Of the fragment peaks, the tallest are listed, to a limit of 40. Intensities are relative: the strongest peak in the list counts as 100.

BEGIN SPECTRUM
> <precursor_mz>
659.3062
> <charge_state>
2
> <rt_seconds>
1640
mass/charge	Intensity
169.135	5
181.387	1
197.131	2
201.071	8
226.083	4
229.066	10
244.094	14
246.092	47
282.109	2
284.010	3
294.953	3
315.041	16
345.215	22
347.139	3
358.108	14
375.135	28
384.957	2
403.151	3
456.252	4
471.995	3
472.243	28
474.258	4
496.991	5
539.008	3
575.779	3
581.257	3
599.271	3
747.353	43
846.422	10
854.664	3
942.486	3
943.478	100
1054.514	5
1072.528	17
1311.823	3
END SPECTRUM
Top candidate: MNEPVSGQ[+0.9840]EPTK (0.99)
Theoretical neutral mass: 1316.5918 Da
Precursor error: +4.6 ppm
Explained intensity: 86%
Source protein: Homeobox protein Hox-D10 (HOXD10, P28358)
Observed mass: 1316.598 Da
Residues whose order the peaks leave open: M1-N2, S6-Q8, P10-K12
Peak assignments: 169.14: int(PV-CO), 197.13: int(PV), 226.08: int(NE-H2O), 229.07: b2-NH3, 244.09: int(NE), 246.09: b2, 345.22: y3, 347.14: a3, 358.11: b3-NH3, 375.14: b3, 403.15: int(SGQ[+0.9840]E), 456.25: y4-H2O, 472.24: y9 2+, 474.26: y4, 599.27: int(PVSGQ[+0.9840]E), 747.35: y7, 846.42: y8, 943.48: y9, 1054.51: y10-H2O, 1072.53: y10

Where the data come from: Sample origin: Homo sapiens. Digestion of the proteins employed trypsin. Fragmentation type: HCD.